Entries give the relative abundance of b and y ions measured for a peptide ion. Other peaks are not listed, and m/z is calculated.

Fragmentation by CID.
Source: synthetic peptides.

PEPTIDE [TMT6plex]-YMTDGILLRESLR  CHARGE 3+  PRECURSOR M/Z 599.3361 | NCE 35
175.119	2	y1
375.235	7	y3
387.235	1	y6^2
393.234	4	b1
443.777	2	y7^2
500.319	2	y8^2
504.278	6	y4
524.274	5	b2
528.830	100	y9^2
586.343	5	y10^2
625.322	3	b3
636.867	2	y11^2
646.865	4	b9^2
702.387	7	y12^2
711.387	12	b10^2
740.349	59	b4
754.903	17	b11^2
797.370	30	b5
811.445	23	b12^2
910.454	10	b6
1023.538	2	b7

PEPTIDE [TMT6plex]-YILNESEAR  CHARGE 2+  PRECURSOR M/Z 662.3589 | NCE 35
231.619	1	y4^2
246.156	71	y2
375.199	1	y3
393.234	44	b1
409.704	2	y7^2
462.231	52	y4
466.246	5	y8^2
506.318	40	b2
591.273	8	y5
619.402	34	b3
705.316	22	y6
733.445	28	b4
818.400	43	y7
862.487	68	b5
931.484	58	y8
949.519	18	b6
1078.562	100	b7
1149.599	21	b8

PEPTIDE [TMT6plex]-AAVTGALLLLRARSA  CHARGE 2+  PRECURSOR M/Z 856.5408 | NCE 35
301.207	6	b1
333.188	1	y3
372.244	9	b2
404.225	2	y4
471.313	11	b3
542.353	2	y10^2
560.326	2	y5
570.864	3	y11^2
572.361	6	b4
621.388	2	y12^2
629.382	4	b5
654.932	12	b11^2
673.410	4	y6
690.450	15	b12^2
700.419	10	b6
706.441	7	y14^2
768.501	34	b13^2
786.494	5	y7
812.017	100	b14^2
813.503	24	b7
899.578	2	y8
926.587	10	b8
1012.663	2	y9
1039.671	7	b9
1083.700	3	y10
1140.721	4	y11
1152.755	4	b10
1241.769	5	y12
1308.856	2	b11
1340.837	2	y13
1379.894	2	b12
1411.874	3	y14

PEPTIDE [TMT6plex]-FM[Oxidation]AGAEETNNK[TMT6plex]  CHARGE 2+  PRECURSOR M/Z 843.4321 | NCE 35
376.276	33	y1
377.239	71	b1
490.319	29	y2
524.274	35	b2
595.311	27	b3
604.362	41	y3
652.333	14	b4
705.409	100	y4
723.370	33	b5
852.412	27	b6
963.494	52	y6
981.455	44	b7
1034.532	25	y7
1082.503	14	b8
1091.553	78	y8
1162.590	63	y9
1196.546	13	b9
1309.625	34	y10
1310.588	31	b10

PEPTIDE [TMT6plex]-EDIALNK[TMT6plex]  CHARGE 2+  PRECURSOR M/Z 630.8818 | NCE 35
359.213	14	b1
376.276	17	y1
474.240	100	b2
490.319	27	y2
587.324	29	b3
603.403	27	y3
658.361	28	b4
674.440	42	y4
771.445	23	b5
787.524	73	y5
885.488	14	b6
902.551	23	y6

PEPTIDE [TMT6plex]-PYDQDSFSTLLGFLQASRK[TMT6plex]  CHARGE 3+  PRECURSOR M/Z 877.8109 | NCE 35
310.208	6	y3^2
376.276	17	y1
490.286	11	b2
539.832	4	y7^2
568.343	9	y8^2
605.313	72	b3
619.409	6	y3
624.885	11	y9^2
681.427	6	y10^2
690.446	6	y4
731.951	7	y11^2
733.372	7	b4
775.467	15	y12^2
818.505	13	y5
848.399	52	b5
849.001	20	y13^2
892.517	65	y14^2
931.589	20	y6
935.431	11	b6
950.031	6	y15^2
1014.060	100	y16^2
1071.573	15	y17^2
1078.657	6	y7
1082.499	7	b7
1128.578	17	b18^2
1135.678	33	y8
1153.105	4	y18^2
1169.531	4	b8
1248.763	13	y9
1270.579	6	b9
1361.847	2	y10
1383.663	7	b10
1496.747	4	b11

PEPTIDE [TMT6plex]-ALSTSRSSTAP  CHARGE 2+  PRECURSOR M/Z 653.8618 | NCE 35
301.207	12	b1
309.664	1	y6^2
414.291	11	b2
423.256	8	b6^2
447.220	1	y9^2
466.772	5	b7^2
501.323	8	b3
503.762	1	y10^2
510.288	5	b8^2
560.812	46	b9^2
596.330	100	b10^2
602.371	7	b4
618.321	6	y6
689.403	3	b5
705.353	4	y7
806.400	5	y8
845.504	2	b6
893.432	19	y9
1006.516	18	y10
1120.616	2	b9
1191.653	5	b10

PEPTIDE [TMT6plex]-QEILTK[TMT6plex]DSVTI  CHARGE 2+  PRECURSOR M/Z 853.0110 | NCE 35
358.229	6	b1
487.271	14	b2
586.376	10	b6^2
600.355	10	b3
643.890	100	b7^2
687.406	27	b8^2
713.440	10	b4
736.940	62	b9^2
787.464	38	b10^2
814.487	7	b5
891.535	5	y6
992.583	11	y7
1105.667	11	y8
1218.751	10	y9
1347.793	6	y10

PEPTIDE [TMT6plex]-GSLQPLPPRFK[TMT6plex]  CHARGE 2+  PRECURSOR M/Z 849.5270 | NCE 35
287.192	7	b1
374.224	13	b2
376.276	16	y1
437.279	4	y5^2
487.308	39	b3
493.821	1	y6^2
523.344	12	y2
542.347	7	y7^2
588.359	5	b9^2
606.377	13	y8^2
615.366	100	b4
662.919	3	y9^2
679.445	1	y3
706.435	12	y10^2
712.419	8	b5
776.498	25	y4
825.503	57	b6
873.551	71	y5
986.635	8	y6
1019.609	1	b8
1083.688	95	y7
1175.710	9	b9
1211.746	15	y8
1322.778	5	b10
1324.830	8	y9
1411.862	5	y10

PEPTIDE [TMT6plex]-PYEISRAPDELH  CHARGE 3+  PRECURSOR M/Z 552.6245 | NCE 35
156.077	2	y1
269.161	5	y2
398.203	2	y3
488.277	4	b6^2
490.286	1	b2
519.272	6	y9^2
523.795	2	b7^2
572.322	1	b8^2
610.283	2	y5
619.329	5	b3
629.835	39	b9^2
681.320	3	y6
694.356	99	b10^2
732.413	2	b4
750.898	100	b11^2

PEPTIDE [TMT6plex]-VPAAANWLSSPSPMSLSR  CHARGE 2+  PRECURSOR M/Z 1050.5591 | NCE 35
329.239	22	b1
375.235	1	y3
426.291	2	b2
462.267	2	y4
497.328	5	b3
568.366	6	b4
639.403	6	b5
674.340	2	y12^2
690.360	9	y6
731.361	3	y13^2
753.446	13	b6
766.880	2	y14^2
777.392	3	y7
874.445	32	y8
886.443	22	y17^2
939.525	12	b7
961.477	22	y9
1052.609	2	b8
1139.641	9	b9
1161.593	28	y11
1226.673	7	b10
1347.673	12	y12
1410.758	4	b12
1461.715	14	y13
1532.753	11	y14
1603.790	6	y15
1674.827	2	y16
1771.880	100	y17
1925.999	1	b17